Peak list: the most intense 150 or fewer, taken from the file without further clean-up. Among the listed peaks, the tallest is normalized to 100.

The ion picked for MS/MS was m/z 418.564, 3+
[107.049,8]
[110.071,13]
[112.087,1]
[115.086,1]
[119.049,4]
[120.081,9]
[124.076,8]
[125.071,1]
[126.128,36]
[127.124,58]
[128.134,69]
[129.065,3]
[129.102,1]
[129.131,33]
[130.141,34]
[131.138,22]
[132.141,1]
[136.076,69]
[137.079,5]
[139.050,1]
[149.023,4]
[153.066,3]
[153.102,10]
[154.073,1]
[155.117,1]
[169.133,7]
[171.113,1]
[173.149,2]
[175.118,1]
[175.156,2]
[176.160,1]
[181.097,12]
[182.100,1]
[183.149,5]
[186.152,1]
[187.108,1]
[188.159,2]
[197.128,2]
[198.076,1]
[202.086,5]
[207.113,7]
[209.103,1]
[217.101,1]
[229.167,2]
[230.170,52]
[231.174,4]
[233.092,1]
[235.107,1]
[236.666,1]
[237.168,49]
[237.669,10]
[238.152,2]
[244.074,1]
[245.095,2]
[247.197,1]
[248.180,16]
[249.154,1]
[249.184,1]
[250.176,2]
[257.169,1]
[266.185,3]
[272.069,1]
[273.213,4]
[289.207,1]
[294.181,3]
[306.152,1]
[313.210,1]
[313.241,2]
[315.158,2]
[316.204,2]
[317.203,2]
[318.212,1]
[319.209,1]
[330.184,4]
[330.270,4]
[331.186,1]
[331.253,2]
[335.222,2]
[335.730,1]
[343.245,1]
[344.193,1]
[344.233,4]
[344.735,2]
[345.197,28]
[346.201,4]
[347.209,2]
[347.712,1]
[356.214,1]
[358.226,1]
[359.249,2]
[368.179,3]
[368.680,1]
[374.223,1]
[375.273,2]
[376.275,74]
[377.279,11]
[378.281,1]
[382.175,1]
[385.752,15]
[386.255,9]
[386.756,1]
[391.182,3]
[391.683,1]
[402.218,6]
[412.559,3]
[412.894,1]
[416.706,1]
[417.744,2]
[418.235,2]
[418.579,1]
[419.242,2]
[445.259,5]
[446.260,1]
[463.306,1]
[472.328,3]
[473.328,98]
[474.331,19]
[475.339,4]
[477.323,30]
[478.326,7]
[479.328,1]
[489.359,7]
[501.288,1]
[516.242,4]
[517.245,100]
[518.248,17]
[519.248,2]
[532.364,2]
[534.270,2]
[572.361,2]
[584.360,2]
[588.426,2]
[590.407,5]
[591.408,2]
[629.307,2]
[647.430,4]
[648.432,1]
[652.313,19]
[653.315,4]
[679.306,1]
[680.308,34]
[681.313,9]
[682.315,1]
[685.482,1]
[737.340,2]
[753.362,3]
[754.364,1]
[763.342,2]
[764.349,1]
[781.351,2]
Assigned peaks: reporter ion (126.128); reporter ion (127.124); reporter ion (128.134); reporter ion (129.131); reporter ion (130.141); reporter ion (131.138); reporter ion 13C (132.141); immonium Y (136.076); immonium Y 13C (137.079); whole tag (230.170); whole tag 13C (231.174); y2^2 (237.168); y2^2 13C (237.669); a1 (317.203); b1 (345.197); b1 13C (346.201); y1-17 (359.249); a2 (374.223); y1 (376.275); y1 13C (377.279); y1 13C2 (378.281); b2 (402.218); prec-18^3 (412.559); prec-18^3 13C (412.894); y2 (473.328); y2 13C (474.331); y2 13C2 (475.339); b3 (517.245); b3 13C (518.248); b3 13C2 (519.248); a4 (652.313); a4 13C (653.315); b4 (680.308); b4 13C (681.313); b4 13C2 (682.315); a5 (753.362); a5 13C (754.364); b5-18 (763.342); b5-18 13C (764.349); b5 (781.351)
Assignment: [TMT6plex]-N[Deamidated]GDYTPK[TMT6plex]
Assignment confidence: 0.99
Lower-ranked matches: -
Modified residues: a TMT 6/10/11-plex tag on the N-terminus, deamidation on N1 and a TMT 6/10/11-plex tag on K7 | Calculated mass: 1252.6705 Da | Matched intensity: 72% | Bond coverage: 6 of 6 | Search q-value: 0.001 | Organism: Canis lupus | Observed mass: 1252.670 Da | Residues the ladder does not order: none

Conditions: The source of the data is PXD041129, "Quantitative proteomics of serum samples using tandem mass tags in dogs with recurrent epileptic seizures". Species sampled: Canis lupus. Conditions of this sample: material: serum. Digestion of the proteins employed trypsin. The experiment used Q Exactive as its mass spectrometer.